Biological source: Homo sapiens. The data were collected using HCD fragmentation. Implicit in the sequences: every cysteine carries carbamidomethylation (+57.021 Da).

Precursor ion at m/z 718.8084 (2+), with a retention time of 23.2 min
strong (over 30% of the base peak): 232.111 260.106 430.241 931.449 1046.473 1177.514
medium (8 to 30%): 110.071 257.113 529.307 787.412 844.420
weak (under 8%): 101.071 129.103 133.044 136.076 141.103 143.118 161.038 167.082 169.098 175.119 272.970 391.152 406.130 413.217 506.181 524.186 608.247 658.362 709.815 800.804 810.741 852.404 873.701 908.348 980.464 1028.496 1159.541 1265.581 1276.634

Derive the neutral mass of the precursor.
With 1.00728 as the proton mass, (m/z − 1.00728) × 2 = 1435.602 Da.

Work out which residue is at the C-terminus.
Arginine, symbol R.

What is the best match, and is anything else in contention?
CVMDSGEEVPGTR (prob. 99%)

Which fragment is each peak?
ion	m/z
a1+	133.044
y1+	175.119
a2+	232.111
b2+	260.106
b3+	391.152
y4-NH3+	413.217
y4+	430.241
b4+	506.181
y5+	529.307
y6+	658.362
p-H2O++	709.815
y8+	844.420
y9+	931.449
y10+	1046.473
y11+	1177.514

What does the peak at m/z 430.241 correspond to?
Peak m/z 430.241 -> y4+: the last 4 residues (PGTR), charge 1+.

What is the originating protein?
Thyroglobulin (TG, P01266), residues 1190 to 1202.

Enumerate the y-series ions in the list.
y1, y4, y5, y6, y8, y9, y10 and y11.

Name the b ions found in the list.
b2, b3 and b4.